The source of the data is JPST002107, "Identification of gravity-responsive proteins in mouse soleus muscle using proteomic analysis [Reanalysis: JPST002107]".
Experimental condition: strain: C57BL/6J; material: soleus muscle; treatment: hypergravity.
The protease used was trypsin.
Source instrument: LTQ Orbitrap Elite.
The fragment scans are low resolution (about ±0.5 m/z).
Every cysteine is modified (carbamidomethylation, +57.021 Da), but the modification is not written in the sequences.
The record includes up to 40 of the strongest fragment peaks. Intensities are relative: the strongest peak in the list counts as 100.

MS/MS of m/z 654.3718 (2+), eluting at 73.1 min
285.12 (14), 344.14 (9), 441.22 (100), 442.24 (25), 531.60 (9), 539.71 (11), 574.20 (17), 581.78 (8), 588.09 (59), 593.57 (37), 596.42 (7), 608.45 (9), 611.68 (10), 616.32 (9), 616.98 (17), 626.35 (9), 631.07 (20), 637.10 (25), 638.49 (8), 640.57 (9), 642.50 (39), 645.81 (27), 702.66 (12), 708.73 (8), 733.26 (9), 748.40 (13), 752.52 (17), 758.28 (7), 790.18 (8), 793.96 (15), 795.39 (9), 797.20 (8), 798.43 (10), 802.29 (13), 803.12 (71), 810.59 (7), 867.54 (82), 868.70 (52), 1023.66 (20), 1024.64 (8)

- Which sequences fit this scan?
  HFIDKLLPPID
Reliability: 99%
Other contenders: n/a

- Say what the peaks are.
  y3 +PID (344.14), y4 +P (441.22), y7 +KLL (795.39), y9 +ID (1023.66), b2 +HF (285.12), b7 (867.54), b10^2 +PPI (588.09), y4 M+1 (442.24), b7 M+1 (868.70), y9 M+1 (1024.64)

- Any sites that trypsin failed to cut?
  1, on the C-terminal side of K5.